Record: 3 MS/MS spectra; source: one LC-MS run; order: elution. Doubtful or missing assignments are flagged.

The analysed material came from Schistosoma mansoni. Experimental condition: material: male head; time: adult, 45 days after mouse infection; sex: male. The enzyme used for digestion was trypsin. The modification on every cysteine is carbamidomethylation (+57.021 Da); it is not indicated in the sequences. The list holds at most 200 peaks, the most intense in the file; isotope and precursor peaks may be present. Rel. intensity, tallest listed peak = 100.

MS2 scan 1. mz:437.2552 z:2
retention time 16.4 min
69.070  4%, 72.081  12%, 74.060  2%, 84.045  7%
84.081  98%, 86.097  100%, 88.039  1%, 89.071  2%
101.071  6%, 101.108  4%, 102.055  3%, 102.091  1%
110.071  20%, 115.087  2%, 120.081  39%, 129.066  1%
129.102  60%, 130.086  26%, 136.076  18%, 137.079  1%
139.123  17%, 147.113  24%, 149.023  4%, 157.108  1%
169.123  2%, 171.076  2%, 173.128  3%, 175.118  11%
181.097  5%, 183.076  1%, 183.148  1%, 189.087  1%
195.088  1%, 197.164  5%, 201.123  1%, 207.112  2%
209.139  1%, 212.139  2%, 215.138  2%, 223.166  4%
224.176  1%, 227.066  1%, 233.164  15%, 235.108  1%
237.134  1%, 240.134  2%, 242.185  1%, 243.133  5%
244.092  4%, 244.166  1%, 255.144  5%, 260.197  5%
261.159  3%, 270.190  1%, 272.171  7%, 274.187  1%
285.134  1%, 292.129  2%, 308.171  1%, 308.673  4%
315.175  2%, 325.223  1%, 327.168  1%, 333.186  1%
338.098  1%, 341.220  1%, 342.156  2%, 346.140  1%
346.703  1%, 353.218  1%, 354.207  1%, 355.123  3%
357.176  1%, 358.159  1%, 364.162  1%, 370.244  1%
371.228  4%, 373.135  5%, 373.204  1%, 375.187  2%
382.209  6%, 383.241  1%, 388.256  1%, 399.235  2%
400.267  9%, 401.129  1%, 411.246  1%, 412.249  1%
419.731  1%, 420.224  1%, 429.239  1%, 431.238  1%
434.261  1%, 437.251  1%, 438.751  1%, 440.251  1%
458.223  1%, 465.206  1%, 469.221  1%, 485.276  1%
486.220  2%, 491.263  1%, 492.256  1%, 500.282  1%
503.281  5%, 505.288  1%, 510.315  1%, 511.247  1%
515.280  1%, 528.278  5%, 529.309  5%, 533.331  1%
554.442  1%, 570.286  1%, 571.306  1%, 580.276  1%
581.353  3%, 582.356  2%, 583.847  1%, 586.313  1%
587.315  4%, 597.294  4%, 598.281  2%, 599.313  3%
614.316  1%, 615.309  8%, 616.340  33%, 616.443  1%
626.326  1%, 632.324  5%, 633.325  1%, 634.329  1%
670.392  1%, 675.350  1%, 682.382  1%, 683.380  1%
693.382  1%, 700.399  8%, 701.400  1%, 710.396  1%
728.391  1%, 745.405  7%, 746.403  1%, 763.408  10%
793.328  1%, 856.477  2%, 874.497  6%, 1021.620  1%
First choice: KLEDQIK
Reliability: 85%
Explained peaks: 84.045 [imm E-18] | 84.081 [imm K-17] | 86.097 [imm L/I] | 88.039 [imm D] | 101.071 [imm Q] | 101.108 [a(1)] | 102.055 [imm E] | 129.102 [y(1)-18] | 130.086 [y(1)-17] | 147.113 [y(1)] | 224.176 [b(2)-18] | 242.185 [b(2)] | 260.197 [y(2)] | 353.218 [b(3)-18] | 354.207 [b(3)-17] | 355.123 [int(EDQ-18)] | 357.176 [int(DQI)] | 358.159 [int(LED)] | 370.244 [y(3)-18] | 371.228 [b(3)] | 373.135 [int(EDQ)] | 373.204 [y(6)^2] | 388.256 [y(3)] | 437.251 [p^2] | 469.221 [b(4)-17] | 485.276 [y(4)-18] | 486.220 [int(LEDQ)] | 503.281 [y(4)] | 597.294 [b(5)-17] | 614.316 [b(5)] | 632.324 [y(5)] | 633.325 [y(5) M+1] | 634.329 [y(5) M+2] | 728.391 [y(6)-17] | 745.405 [y(6)] | 746.403 [y(6) M+1]

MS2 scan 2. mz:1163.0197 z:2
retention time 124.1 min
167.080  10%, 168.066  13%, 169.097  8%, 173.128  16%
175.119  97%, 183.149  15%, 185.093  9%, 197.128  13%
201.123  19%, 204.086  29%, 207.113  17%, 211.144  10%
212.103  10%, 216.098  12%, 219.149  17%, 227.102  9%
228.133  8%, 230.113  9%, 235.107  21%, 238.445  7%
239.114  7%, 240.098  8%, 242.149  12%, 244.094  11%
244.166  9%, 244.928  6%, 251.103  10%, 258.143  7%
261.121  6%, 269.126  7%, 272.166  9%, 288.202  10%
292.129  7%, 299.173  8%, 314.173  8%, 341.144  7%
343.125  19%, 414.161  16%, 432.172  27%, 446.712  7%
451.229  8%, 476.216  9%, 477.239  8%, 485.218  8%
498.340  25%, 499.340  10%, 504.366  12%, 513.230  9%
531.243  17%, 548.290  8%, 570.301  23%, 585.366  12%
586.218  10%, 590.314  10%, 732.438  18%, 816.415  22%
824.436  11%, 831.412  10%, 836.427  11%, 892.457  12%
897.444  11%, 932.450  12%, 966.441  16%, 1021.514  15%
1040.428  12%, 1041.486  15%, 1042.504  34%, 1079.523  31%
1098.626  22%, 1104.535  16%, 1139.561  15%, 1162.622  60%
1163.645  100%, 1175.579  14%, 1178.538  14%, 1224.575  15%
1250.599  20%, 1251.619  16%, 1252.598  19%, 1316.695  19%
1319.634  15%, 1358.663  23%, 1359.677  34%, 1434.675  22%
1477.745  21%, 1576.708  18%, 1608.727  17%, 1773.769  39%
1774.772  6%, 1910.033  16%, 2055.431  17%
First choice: FVEPNENNENDECFSPLLR isolated at M+2
Reliability: 75%
Other candidates: FVEPN(deam)ENNENDECFSPLLR isolated at M+1 - 5%
Deamidation and a 13C precursor both add about 1 Da.
Explained peaks (best match): 175.119 [y(1)] | 219.149 [a(2)] | 288.202 [y(2)] | 498.340 [y(4)] | 499.340 [y(4) M+1] | 585.366 [y(5)] | 732.438 [y(6)] | 892.457 [y(7)] | 1021.514 [y(8)] | 1250.599 [y(10)]

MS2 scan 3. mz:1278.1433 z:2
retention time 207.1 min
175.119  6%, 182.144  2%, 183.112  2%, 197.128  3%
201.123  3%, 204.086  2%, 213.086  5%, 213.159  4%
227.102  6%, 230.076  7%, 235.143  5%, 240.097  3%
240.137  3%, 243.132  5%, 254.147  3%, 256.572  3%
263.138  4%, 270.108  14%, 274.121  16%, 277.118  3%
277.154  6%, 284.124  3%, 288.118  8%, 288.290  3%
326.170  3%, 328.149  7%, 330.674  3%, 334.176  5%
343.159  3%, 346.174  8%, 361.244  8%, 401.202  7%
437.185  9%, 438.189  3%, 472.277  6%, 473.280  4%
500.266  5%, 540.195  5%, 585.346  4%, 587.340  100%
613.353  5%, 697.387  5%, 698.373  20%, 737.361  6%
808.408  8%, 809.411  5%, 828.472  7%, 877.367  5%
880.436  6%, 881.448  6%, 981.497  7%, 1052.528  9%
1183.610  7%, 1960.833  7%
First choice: GTEIVLYLTEEAEDYLQPETLK isolated at M+1
Reliability: 90%
Explained peaks: 213.159 [int(IV)] | 227.102 [int(PE)] | 243.132 [int(EI)] | 270.108 [b(3)-18] | 277.154 [int(LY)] | 288.118 [b(3)] | 328.149 [int(PET)] | 361.244 [y(3)] | 401.202 [b(4)] | 472.277 [y(4)-18] | 473.280 [y(4)-18 M+1] | 500.266 [b(5)] | 587.340 [y(5)] | 613.353 [b(6)] | 697.387 [y(6)-18] | 698.373 [y(6)-17] | 828.472 [y(7)]